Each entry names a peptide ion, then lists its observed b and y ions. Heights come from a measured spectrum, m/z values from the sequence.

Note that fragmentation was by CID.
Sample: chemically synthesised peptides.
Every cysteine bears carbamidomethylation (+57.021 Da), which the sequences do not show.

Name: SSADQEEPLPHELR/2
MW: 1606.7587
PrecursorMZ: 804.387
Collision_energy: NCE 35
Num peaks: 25
288.203 100 y2+
361.135 30 b4+
417.246 70 y3+
489.194 30 b5+
495.772 20 y8++
554.305 60 y4+
618.237 60 b6+
624.323 60 y10++
651.357 999 y5+
660.789 10 b12++
681.836 100 y11++
717.355 110 y12++
747.279 150 b7+
760.871 30 y13++
764.441 60 y6+
844.332 20 b8+
861.494 929 y7+
957.416 260 b9+
990.537 310 y8+
1119.579 160 y9+
1191.528 80 b11+
1247.638 30 y10+
1320.570 100 b12+
1362.665 10 y11+
1433.654 70 b13+

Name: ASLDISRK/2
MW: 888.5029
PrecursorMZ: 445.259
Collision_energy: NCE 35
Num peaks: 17
147.113 30 y1+
159.076 100 b2+
252.169 50 y4++
272.160 20 b3+
303.214 50 y2+
309.682 90 y5++
366.224 999 y6++
372.206 50 b7++
387.187 270 b4+
390.246 400 y3+
409.740 619 y7++
500.271 40 b5+
503.330 589 y4+
618.357 719 y5+
731.441 200 y6+
743.405 120 b7+
818.473 20 y7+

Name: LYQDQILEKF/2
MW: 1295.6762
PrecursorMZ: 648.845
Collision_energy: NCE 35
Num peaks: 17
277.155 210 b2+
294.181 410 y2+
405.213 220 b3+
423.224 270 y3+
510.772 220 y8++
520.240 120 b4+
536.308 380 y4+
566.306 260 b9++
592.303 170 y9++
761.383 549 b6+
777.451 120 y6+
874.467 360 b7+
892.477 290 y7+
1003.509 999 b8+
1020.536 539 y8+
1131.604 130 b9+
1183.599 20 y9+

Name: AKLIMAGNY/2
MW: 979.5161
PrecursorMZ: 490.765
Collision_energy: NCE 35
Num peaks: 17
182.081 190 y1+
200.139 100 b2+
279.178 20 b5++
296.124 80 y2+
313.223 70 b3+
314.696 20 b6++
353.146 240 y3+
400.228 60 b8++
424.183 509 y4+
426.307 889 b4+
555.223 999 y5+
557.348 619 b5+
628.385 440 b6+
668.307 120 y6+
685.407 80 b7+
781.391 240 y7+
799.449 280 b8+

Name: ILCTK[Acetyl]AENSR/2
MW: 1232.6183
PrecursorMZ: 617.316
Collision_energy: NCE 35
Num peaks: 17
227.175 80 b2+
262.151 70 y2+
376.194 140 y3+
387.206 140 b3+
488.254 40 b4+
504.232 999 y8++
505.237 250 y4+
560.774 150 y9++
576.274 410 y5+
658.359 170 b5+
729.396 100 b6+
746.379 150 y6+
847.427 310 y7+
858.439 80 b7+
972.482 70 b8+
1007.457 380 y8+
1059.514 30 b9+

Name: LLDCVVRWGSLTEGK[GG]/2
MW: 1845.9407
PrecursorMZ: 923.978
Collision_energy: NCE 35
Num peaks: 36
261.156 30 y1+
318.177 340 y2+
342.202 30 b3+
428.739 230 b7++
447.220 90 y3+
496.246 20 y8++
502.233 20 b4+
521.779 10 b8++
548.267 460 y4+
550.289 10 b9++
574.296 10 y9++
601.301 60 b5+
623.831 10 y10++
661.352 160 y5+
673.365 10 y11++
700.370 90 b6+
748.384 250 y6+
753.380 300 y12++
765.393 20 b13++
793.903 60 b14++
805.405 380 y7+
810.894 150 y13++
856.471 599 b7+
867.436 999 y14++
991.484 420 y8+
1042.550 450 b8+
1099.572 300 b9+
1147.585 440 y9+
1186.604 220 b10+
1246.654 200 y10+
1299.688 759 b11+
1345.722 30 y11+
1400.735 320 b12+
1529.778 470 b13+
1586.800 160 b14+
1620.780 20 y13+

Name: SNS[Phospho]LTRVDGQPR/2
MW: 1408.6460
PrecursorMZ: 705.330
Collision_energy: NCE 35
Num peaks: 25
272.172 130 y2+
400.230 20 y3+
414.228 90 y7++
419.695 30 b7++
457.252 999 y4+
464.752 170 y8++
477.208 10 b8++
505.719 20 b9++
521.294 519 y9++
569.748 10 b10++
572.279 150 y5+
583.212 30 b5+
604.793 180 y10++
618.274 90 b11++
661.814 240 y11++
671.347 210 y6+
739.313 70 b6+
827.448 30 y7+
838.382 60 b7+
928.496 40 y8+
953.409 400 b8+
1010.430 30 b9+
1041.580 30 y9+
1138.489 120 b10+
1235.542 30 b11+

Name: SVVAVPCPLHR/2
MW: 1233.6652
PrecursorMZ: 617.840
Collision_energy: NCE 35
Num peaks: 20
187.108 20 b2+
286.176 70 b3+
312.178 20 y2+
341.676 10 y5++
357.213 200 b4+
390.203 110 y6++
439.737 50 y7++
456.282 120 b5+
475.255 30 y8++
522.315 80 y4+
524.790 120 y9++
553.334 30 b6+
574.324 30 y10++
682.345 20 y5+
779.398 999 y6+
810.418 20 b8+
878.466 70 y7+
949.504 60 y8+
1048.572 10 y9+
1060.561 30 b10+

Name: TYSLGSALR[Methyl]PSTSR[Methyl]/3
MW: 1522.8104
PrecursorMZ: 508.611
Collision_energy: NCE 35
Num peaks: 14
265.118 140 b2+
352.150 20 b3+
366.212 20 y6++
422.754 30 y7++
458.272 20 y8++
464.246 10 y4+
465.234 20 b4+
482.267 110 b9++
501.788 40 y9++
530.793 260 b10++
561.299 90 y5+
586.841 100 y11++
630.357 999 y12++
711.889 10 y13++

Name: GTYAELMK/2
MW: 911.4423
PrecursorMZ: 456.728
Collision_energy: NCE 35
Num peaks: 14
147.113 50 y1+
159.076 190 b2+
278.153 80 y2+
322.140 40 b3+
377.694 509 y6++
391.237 50 y3+
393.177 80 b4+
428.218 100 y7++
520.280 130 y4+
522.219 30 b5+
591.317 350 y5+
635.304 60 b6+
754.380 999 y6+
766.344 140 b7+

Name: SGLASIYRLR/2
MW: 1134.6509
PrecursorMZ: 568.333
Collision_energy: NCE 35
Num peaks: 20
175.119 400 y1+
258.145 774 b3+
288.203 500 y2+
329.182 275 b4+
360.729 175 y5++
404.245 225 y6++
416.214 225 b5+
424.735 100 b8++
439.764 999 y7++
444.304 250 y3+
496.306 599 y8++
524.817 674 y9++
529.298 275 b6+
607.367 624 y4+
692.361 150 b7+
720.452 450 y5+
807.484 624 y6+
848.462 924 b8+
878.521 325 y7+
961.547 999 b9+

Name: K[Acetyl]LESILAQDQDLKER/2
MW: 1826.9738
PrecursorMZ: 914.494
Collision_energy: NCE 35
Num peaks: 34
284.197 90 b2+
304.162 30 y2+
413.239 160 b3+
432.257 70 y3+
500.271 60 b4+
545.341 270 y4+
551.778 10 y9++
584.814 50 b10++
608.320 30 y10++
613.356 60 b5+
642.328 10 b11++
660.367 100 y5+
664.862 40 y11++
698.870 20 b12++
708.378 180 y12++
726.440 80 b6+
772.899 210 y13++
788.426 460 y6+
797.477 60 b7+
829.441 60 y14++
903.453 300 y7+
925.535 20 b8+
1031.512 430 y8+
1040.562 150 b9+
1102.549 999 y9+
1168.621 10 b10+
1215.633 919 y10+
1283.648 100 b11+
1328.717 160 y11+
1396.732 30 b12+
1415.749 220 y12+
1524.827 30 b13+
1544.792 120 y13+
1653.869 70 b14+